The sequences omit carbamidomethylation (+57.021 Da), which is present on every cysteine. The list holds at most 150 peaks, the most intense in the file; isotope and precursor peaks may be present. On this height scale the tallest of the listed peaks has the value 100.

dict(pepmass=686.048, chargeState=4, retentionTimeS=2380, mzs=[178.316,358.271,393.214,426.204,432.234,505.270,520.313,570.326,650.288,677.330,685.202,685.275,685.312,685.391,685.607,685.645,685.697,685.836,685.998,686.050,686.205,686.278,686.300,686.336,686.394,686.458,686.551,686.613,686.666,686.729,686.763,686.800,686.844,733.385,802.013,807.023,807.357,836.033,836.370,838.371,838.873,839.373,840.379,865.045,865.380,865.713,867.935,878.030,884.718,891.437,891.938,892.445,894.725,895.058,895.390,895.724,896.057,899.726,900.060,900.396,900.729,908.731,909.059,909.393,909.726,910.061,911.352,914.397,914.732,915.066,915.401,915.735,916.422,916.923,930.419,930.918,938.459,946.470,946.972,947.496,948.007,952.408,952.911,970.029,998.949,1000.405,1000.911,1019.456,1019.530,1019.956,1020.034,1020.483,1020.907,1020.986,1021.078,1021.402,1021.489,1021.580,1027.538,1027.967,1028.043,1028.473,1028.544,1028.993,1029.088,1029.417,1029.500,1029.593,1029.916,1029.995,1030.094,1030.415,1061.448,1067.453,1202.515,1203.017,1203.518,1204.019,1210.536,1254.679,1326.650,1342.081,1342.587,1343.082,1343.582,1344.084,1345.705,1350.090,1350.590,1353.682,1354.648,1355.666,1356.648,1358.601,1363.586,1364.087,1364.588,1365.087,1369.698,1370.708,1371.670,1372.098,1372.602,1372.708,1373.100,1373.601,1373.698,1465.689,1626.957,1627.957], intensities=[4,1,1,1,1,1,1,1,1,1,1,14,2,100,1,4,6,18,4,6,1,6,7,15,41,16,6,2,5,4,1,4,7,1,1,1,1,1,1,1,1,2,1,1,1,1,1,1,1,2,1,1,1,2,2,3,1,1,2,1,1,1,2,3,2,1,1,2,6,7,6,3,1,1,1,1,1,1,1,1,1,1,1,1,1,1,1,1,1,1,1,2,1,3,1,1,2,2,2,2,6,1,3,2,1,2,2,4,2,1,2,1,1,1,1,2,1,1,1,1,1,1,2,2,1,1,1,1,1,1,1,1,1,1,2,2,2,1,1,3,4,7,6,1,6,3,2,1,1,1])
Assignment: SSFNPAMSDPNRPPCRKNDDDSSF (fairly confident, 90%)
Mods: only the fixed ones
Molecular formula: C112H169N35O42S2
Calculated monoisotopic mass: 2740.1606 Da
Intensity explained: 8%
Bond coverage: 7 of 23
Species: Homo sapiens
Measured neutral mass: 2740.163 Da
Residues whose order the peaks leave open: S1-F3, N4-A6, M7-S8, D9-C15, K17-S22
Peak annotations: [(686.300, "precursor^4+ 13C"), (686.050, "precursor^4+"), (839.373, "c8"), (1203.017, "z21^2+ 13C"), (914.397, "precursor^3+"), (1203.518, "z21^2+ 13C2"), (865.380, "c23^3+ 13C"), (952.911, "z16^2+ 13C"), (1204.019, "z21^2+ 13C3"), (916.923, "c16^2+ 13C"), (1202.515, "z21^2+"), (1067.453, "z9"), (838.371, "c15^2+"), (838.873, "c15^2+ 13C"), (916.422, "c16^2+"), (836.033, "c22^3+"), (865.045, "c23^3+"), (952.408, "z16^2+"), (840.379, "c8 13C"), (1061.448, "z18^2+"), (836.370, "c22^3+ 13C"), (802.013, "z21^3+"), (865.713, "c23^3+ 13C2")]

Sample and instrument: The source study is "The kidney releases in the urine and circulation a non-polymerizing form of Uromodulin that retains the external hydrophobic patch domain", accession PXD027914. The sample material stems from Homo sapiens. Experimental condition: method: Orbitrap Fusion Lumos, chymotrypsin digest, EThcD. The digest was prepared with chymotrypsin. Fragmentation method: EThcD.